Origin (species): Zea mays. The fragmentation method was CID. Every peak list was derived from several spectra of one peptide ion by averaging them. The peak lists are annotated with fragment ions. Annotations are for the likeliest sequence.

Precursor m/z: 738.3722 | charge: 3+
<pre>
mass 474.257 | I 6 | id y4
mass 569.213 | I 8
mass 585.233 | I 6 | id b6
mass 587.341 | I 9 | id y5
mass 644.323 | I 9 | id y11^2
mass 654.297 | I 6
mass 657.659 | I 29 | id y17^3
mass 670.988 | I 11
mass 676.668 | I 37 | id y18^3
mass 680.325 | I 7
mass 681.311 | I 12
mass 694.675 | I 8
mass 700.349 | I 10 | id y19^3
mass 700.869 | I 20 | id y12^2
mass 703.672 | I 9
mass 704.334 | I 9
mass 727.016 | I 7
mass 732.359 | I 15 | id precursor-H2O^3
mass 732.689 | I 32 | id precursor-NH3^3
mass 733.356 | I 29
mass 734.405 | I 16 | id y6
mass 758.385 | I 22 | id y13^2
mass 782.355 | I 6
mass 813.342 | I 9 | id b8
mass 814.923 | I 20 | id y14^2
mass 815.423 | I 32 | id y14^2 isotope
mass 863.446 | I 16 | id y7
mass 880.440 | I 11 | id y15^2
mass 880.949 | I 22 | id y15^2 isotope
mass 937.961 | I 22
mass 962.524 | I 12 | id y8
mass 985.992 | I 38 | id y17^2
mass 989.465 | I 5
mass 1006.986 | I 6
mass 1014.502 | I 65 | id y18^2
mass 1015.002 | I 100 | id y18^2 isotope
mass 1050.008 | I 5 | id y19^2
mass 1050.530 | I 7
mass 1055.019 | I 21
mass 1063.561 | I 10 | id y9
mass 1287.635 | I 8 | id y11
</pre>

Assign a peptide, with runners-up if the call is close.
NAGPNMIDIHSTVEFLDALR [99%]